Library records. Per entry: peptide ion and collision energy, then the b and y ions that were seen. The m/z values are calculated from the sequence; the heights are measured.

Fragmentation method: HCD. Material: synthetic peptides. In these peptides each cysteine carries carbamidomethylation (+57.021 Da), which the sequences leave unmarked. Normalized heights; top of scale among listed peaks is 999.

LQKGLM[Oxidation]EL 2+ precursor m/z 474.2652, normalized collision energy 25
132.102 162 y1
242.150 481 b2
261.145 87 y2
344.197 78 b6²⁺
370.245 23 b3
408.180 153 y3
408.718 356 b7²⁺
417.723 116 y7²⁺
427.266 27 b4
521.264 8 y4
540.350 90 b5
578.285 46 y5
687.386 239 b6
706.380 999 y6
816.428 349 b7
834.439 390 y7

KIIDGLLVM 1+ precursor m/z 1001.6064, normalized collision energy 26
242.186 8 b2
249.127 5 y2
355.270 53 b3
362.211 6 y3
470.297 361 b4
527.319 45 b5
640.403 343 b6
647.343 11 y6
753.487 600 b7
760.427 32 y7
852.555 999 b8
873.511 5 y8

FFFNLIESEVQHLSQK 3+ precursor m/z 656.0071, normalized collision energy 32
147.113 259 y1
295.144 999 b2
362.203 534 y3
475.287 201 y4
528.278 165 y9²⁺
556.255 80 b4
592.799 293 y10²⁺
612.346 424 y5
649.341 657 y11²⁺
669.340 134 b5
705.883 331 y12²⁺
740.405 265 y6
762.904 182 y13²⁺
836.439 430 y14²⁺
839.473 355 y7
909.973 113 y15²⁺
910.454 87 b15²⁺
968.516 193 y8
1055.548 740 y9
1184.591 992 y10
1297.675 386 y11
1410.759 109 y12

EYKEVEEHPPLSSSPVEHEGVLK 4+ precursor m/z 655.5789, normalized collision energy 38
147.113 999 y1
211.108 96 b3²⁺
228.134 44 y6³⁺
260.197 501 y2
293.113 71 b2
341.698 333 y6²⁺
359.265 44 y3
406.219 100 y7²⁺
416.287 431 y4
421.208 95 b3
493.600 78 y14³⁺
504.280 437 y9²⁺
509.244 50 b13³⁺
522.735 91 b8²⁺
525.951 333 y15³⁺
545.329 439 y5
547.796 79 y10²⁺
550.251 204 b4
619.788 45 b10²⁺
634.828 159 y12²⁺
676.330 73 b11²⁺
682.388 604 y6
691.370 95 y13²⁺
719.846 53 b12²⁺
735.343 62 b19³⁺
739.896 172 y14²⁺
754.350 130 b20³⁺
776.401 78 y21³⁺
778.362 86 b6
788.422 319 y15²⁺
806.878 65 b14²⁺
811.431 501 y7
1007.552 358 y9
1044.463 179 b8
1094.584 118 y10
1181.616 59 y11
1268.648 131 y12

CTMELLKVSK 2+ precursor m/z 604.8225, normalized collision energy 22
147.113 601 y1
234.145 432 y2
262.086 647 b2
333.213 252 y3
393.126 214 b3
461.308 328 y4
522.169 302 b4
574.392 231 y5
687.476 355 y6
748.337 219 b6
816.519 514 y7
947.559 999 y8
975.500 337 b8
1062.532 313 b9

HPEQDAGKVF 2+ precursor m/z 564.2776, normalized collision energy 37
166.086 574 y1
235.119 999 b2
265.155 238 y2
364.162 62 b3
393.250 65 y3
450.271 40 y4
481.738 138 b9²⁺
492.220 82 b4
521.308 44 y5
607.247 255 b5
678.284 425 b6
735.306 819 b7
863.401 238 b8
893.436 41 y8
990.489 86 y9

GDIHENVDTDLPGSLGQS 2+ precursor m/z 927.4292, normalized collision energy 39
106.050 93 y1
173.056 24 b2
234.108 171 y2
286.140 20 b3
291.130 141 y3
404.214 66 y4
423.199 999 b4
548.731 21 b10²⁺
552.241 999 b5
645.320 660 y7
666.284 658 b6
765.353 550 b7
880.380 275 b8
981.427 74 b9
1096.454 809 b10
1209.538 292 b11